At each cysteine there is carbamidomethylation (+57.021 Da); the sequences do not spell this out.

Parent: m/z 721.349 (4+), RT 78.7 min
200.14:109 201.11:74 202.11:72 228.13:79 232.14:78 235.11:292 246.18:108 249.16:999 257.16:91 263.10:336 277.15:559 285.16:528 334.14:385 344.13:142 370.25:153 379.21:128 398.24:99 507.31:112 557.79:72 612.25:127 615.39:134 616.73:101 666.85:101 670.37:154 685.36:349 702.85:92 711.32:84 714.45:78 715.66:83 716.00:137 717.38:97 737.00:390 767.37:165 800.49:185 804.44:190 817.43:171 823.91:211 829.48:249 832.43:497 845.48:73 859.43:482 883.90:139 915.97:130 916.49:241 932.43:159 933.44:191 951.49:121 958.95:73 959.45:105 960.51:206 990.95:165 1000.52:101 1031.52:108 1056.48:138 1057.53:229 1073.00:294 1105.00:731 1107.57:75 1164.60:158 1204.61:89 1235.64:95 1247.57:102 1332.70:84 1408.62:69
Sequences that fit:
1) IYIGNLPMDVTEKDM[Oxidation]DDVFYKFGR	near certain, 99%
Modifications: oxidation on M15
Formula: C130H196N30O40S2
Explained intensity: 43%
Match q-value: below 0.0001
Protein: RRM domain-containing protein (Esi_0000_0324, D8LB97)
Location: 4-27
Taxon: Ectocarpus siliculosus
Measured neutral mass: 2881.367 Da
Order not fixed by the main ion series: I1-Y2, I3-L6, T11-K13, D14-D16, D17-V18, G23-R24
Peak identities: {"232.14": "y2", "379.21": "y3", "507.31": "y4", "670.37": "y5", "817.43": "y6", "1031.52": "y8", "1408.62": "y11", "883.90": "y14²⁺", "933.44": "y15²⁺", "990.95": "y16²⁺", "1056.48": "y17²⁺", "1105.00": "y18²⁺", "737.00": "y18³⁺", "277.15": "b2", "958.95": "y16-CH4SO²⁺", "1073.00": "y18-CH4SO²⁺", "249.16": "a2", "285.16": "int IGN", "344.13": "int PMD", "398.24": "int IGNL", "959.45": "y16-CH4SO²⁺+i"}
Probable second peptide in the scan: VRTDVNFPAGFMDVVQIQK [z=3] - y5 615.39, b6 685.36, y6 714.45, y7 829.48, b7 832.43, y8 960.51, b9 1000.52, y10 1164.60, b11 1204.61, y11 1235.64, y12 1332.70

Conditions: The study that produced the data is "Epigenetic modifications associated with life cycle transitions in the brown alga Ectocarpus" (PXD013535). Species: Ectocarpus siliculosus. Sample conditions: strain: Ec32; material: histones from isolated nuclei; extract: acid-extracted histones, SDS-PAGE gel band, protease digest. The peptides result from digestion with trypsin. Instrument: Q Exactive HF-X (fragmentation by HCD).